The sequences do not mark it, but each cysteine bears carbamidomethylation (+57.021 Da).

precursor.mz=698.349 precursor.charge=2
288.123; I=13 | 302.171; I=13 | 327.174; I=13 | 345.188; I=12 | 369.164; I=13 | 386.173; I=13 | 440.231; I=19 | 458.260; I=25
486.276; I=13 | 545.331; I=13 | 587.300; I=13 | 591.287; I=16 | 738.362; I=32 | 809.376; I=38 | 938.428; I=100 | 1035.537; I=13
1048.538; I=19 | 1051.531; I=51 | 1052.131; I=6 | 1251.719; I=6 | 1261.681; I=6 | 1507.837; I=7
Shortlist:
#1 GSSLIEAFETWR	99%
Modifications: none | Elemental formula: C63H94N16O20 | Theoretical neutral mass: 1394.6830 Da | Explained intensity: 69% | Backbone bonds with an ion: 6 of 11 | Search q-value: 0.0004 | Neutral mass: 1394.683 Da
Explained peaks: 938.428 y7+, 1051.531 y8+, 809.376 y6+, 738.362 y5+, 458.260 b5+, 591.287 y4+, 327.174 b4-H2O+, 587.300 b6+, 1035.537 b10+, 345.188 b4+

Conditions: Peptides were generated by digestion with trypsin.